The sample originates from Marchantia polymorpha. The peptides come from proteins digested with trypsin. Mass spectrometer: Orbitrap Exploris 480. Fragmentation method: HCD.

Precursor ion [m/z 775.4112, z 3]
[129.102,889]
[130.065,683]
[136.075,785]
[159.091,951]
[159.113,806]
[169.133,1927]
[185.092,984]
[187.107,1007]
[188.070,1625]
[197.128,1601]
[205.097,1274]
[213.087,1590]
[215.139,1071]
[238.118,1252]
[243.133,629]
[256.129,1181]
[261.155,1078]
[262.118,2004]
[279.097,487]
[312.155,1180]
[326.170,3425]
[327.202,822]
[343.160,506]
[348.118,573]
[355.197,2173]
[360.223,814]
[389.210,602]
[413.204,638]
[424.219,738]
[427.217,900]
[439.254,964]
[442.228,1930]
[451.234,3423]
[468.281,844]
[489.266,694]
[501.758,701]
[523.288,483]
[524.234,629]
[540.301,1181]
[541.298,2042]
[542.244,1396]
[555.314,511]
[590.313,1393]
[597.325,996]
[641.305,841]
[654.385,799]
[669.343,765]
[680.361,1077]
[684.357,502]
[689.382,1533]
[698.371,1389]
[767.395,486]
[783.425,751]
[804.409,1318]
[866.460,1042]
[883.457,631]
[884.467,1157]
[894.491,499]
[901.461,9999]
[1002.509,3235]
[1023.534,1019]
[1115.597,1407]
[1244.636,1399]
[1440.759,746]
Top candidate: VSPSAVIETPVEITPDVTEVNK
How sure: 0.99
Alternative assignments: -
Mods: none | Chemical formula: C102H170N24O37 | Calculated mass: 2323.2159 Da | Matched intensity: 79% | Cleavages seen: 16 of 21 | Measured neutral mass: 2323.212 Da | Order not fixed by the main ion series: V1-S2, P3-A5, P10-V11, N21-K22
Fragment ions: 129.10 y1-H2O | 159.11 a2 | 169.13 int. PV-CO | 185.09 int. SP | 187.11 b2 | 197.13 int. PV | 213.09 int. PD | 215.14 int. IT | 238.12 int. PSA-H2O | 243.13 int. IE | 256.13 int. PSA | 261.16 y2 | 312.16 int. PDV | 326.17 int. PVE | 343.16 int. EVN | 355.20 int. PSAV | 360.22 y3 | 413.20 int. TPDV | 424.22 b5-H2O | 427.22 int. ETPV | 439.25 int. PVEI | 442.23 b5 | 451.23 y8++ | 468.28 int. PSAVI | 489.27 y4 | 501.76 y9++ | 523.29 b6-H2O | 540.30 int. PVEIT | 541.30 b6 | 542.24 int. PDVTE | 590.31 y5 | 597.33 int. PSAVIE | 654.39 b7 | 689.38 y6 | 783.43 b8 | 804.41 y7 | 866.46 b9-H2O | 883.46 y8-H2O | 884.47 b9 | 901.46 y8 | 1002.51 y9 | 1115.60 y10 | 1244.64 y11 | 1440.76 y13